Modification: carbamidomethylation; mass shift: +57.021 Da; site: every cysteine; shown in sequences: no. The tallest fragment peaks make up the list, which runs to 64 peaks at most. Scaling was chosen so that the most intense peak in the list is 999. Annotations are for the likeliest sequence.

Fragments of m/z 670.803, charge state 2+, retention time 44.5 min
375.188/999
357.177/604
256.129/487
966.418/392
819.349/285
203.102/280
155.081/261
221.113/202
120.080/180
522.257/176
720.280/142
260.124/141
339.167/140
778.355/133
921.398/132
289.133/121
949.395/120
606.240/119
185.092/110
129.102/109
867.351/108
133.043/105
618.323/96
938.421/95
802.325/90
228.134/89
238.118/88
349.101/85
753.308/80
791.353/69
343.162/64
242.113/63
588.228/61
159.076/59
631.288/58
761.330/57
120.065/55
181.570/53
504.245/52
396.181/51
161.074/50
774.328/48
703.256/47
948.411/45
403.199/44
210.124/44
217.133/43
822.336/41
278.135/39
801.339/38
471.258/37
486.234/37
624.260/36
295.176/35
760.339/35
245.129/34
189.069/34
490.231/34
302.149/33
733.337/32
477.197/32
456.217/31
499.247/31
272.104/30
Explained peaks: 120.065 y1, 221.113 y2, 278.135 y3, 375.188 y4, 522.257 y5, 189.069 b2, 349.101 b3, 477.197 b4, 606.240 b5, 720.280 b6, 819.349 b7, 966.418 b8, 203.102 y2-18, 260.124 y3-18, 357.177 y4-18, 504.245 y5-18, 588.228 b5-18, 703.256 b6-17, 801.339 b7-18, 802.325 b7-17, 948.411 b8-18, 949.395 b8-17, 161.074 a2, 791.353 a7, 938.421 a8, 155.081 int PG, 159.076 int GT, 217.133 int FP-28, 238.118 int PGT-18, 245.129 int FP, 256.129 int PGT, 289.133 int CK, 302.149 int FPG, 343.162 int ENV, 403.199 int FPGT, 471.258 int KENV, 490.231 int ENVF, 120.080 immonium F, 133.043 immonium C(cam)
Rank 1: GMCKENVFPGTT, 99%
Calculated monoisotopic mass: 1339.5901 Da; Matched intensity: 78%; Bond coverage: 10 of 11; From protein: Protein kinase C gamma type (PRKCG, P05129); Position in protein: 500-511; Precursor neutral mass: 1339.591 Da; Order taken from the database: G1-M2

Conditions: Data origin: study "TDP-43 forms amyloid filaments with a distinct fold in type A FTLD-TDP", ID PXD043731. The specimen is from Homo sapiens. Digestion of the proteins employed chymotrypsin. Instrument used: Orbitrap Eclipse. Fragmentation used: HCD.